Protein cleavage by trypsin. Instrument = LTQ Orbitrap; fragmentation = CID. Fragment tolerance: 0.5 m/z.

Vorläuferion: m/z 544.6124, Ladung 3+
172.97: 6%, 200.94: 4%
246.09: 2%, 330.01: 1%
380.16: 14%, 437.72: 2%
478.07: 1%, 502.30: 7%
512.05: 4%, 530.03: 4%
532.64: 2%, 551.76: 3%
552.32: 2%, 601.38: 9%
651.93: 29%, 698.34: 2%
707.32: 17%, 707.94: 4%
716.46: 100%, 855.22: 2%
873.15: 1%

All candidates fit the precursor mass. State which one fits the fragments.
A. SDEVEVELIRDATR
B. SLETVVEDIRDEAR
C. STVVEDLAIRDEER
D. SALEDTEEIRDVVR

B; SLETVVEDIRDEAR.

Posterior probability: 99%
Ions assigned: a2 172.97; b2 200.94; y2 246.09; b3 330.01; y6(2+) or b7(2+) 380.16; y7(2+) 437.72; y8(2+) 502.30; b5-H2O 512.05; b5 530.03; y9(2+) 551.76; y10(2+) 601.38; y11(2+) 651.93; y12-H2O(2+) 707.32; y12(2+) 716.46; b8-H2O 855.22; b8 873.15